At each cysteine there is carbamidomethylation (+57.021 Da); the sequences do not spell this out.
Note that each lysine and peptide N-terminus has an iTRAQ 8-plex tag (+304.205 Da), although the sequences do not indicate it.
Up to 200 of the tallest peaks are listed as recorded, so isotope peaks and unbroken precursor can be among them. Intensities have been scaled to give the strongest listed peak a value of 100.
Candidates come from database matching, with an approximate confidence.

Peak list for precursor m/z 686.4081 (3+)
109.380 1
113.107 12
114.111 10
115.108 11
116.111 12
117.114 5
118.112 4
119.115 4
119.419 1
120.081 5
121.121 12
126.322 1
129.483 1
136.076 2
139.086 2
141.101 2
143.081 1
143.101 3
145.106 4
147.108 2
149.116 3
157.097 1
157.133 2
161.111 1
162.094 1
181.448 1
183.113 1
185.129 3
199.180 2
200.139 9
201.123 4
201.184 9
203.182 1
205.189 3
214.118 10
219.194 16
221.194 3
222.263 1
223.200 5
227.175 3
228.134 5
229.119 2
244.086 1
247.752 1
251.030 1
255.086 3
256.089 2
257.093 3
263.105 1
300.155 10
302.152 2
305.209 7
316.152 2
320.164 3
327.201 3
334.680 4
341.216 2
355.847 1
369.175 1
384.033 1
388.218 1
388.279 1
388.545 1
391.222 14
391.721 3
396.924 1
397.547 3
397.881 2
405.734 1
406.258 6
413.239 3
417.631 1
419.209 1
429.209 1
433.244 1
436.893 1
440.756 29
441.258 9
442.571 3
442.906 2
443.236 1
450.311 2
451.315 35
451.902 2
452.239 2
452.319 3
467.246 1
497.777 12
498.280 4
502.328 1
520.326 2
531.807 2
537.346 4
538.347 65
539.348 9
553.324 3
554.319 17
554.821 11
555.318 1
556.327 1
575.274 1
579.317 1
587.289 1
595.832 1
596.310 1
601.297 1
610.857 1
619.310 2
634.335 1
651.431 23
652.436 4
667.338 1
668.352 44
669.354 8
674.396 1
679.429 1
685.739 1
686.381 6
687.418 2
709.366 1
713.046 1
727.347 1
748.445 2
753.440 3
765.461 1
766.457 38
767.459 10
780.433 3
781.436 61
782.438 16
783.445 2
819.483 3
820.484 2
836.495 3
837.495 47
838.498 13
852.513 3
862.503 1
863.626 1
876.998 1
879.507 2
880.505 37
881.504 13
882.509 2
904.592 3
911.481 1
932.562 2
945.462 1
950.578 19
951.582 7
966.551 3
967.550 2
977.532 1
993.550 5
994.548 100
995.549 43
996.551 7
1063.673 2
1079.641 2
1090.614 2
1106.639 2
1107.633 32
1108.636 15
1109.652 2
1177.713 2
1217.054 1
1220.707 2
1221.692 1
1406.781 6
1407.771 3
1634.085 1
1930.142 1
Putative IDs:
1. TFDLVNILADLSK	secure
Mods: only the fixed ones; Elemental formula: C80[13C]14H157N21[15N]2O27; Calculated mass: 2056.2030 Da; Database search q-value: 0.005; Neutral mass: 2056.202 Da; Peptide ends: one end was not made by the enzyme; Order taken from the database: none
Fragment ions: 451.315 = y1, 538.347 = y2, 651.431 = y3, 766.457 = y4, 837.495 = y5, 950.578 = y6, 1177.713 = y8, 406.258 = b1, 553.324 = b2, 668.352 = b3, 781.436 = b4, 880.505 = b5, 994.548 = b6, 1107.633 = b7, 1220.707 = b8, 1406.781 = b10, 748.445 = y4-H2O, 819.483 = y5-H2O, 932.562 = y6-H2O, 753.440 = a4, 852.513 = a5, 966.551 = a6, 1079.641 = a7, 157.133 = int. LA-CO, 183.113 = int. LS-H2O, 185.129 = int. LA, 199.180 = int. IL-CO, 200.139 = int. NI-CO, 201.123 = int. LS, 214.118 = int. VN, 227.175 = int. IL, 228.134 = int. NI, 229.119 = int. DL, 300.155 = int. LAD, 327.201 = int. LVN, 341.216 = int. NIL, 413.239 = int. ILAD, 305.209 = intact tag, 113.107 = reporter ion, 114.111 = reporter ion, 115.108 = reporter ion, 116.111 = reporter ion, 117.114 = reporter ion, 118.112 = reporter ion, 119.115 = reporter ion, 121.121 = reporter ion, 452.319 = y1 iso1, 539.348 = y2 iso1, 652.436 = y3 iso1, 669.354 = b3 iso1, 767.459 = y4 iso1, 782.438 = b4 iso1, 783.445 = b4 iso2, 820.484 = y5-H2O iso1, 838.498 = y5 iso1, 881.504 = b5 iso1, 882.509 = b5 iso2, 951.582 = y6 iso1, 967.550 = a6 iso1, 995.549 = b6 iso1, 996.551 = b6 iso2, 1108.636 = b7 iso1

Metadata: Species of origin: Phaeodactylum tricornutum. Conditions of this sample: material: cells. Proteins were subjected to digestion with trypsin. Note that the instrument was LTQ Orbitrap Velos.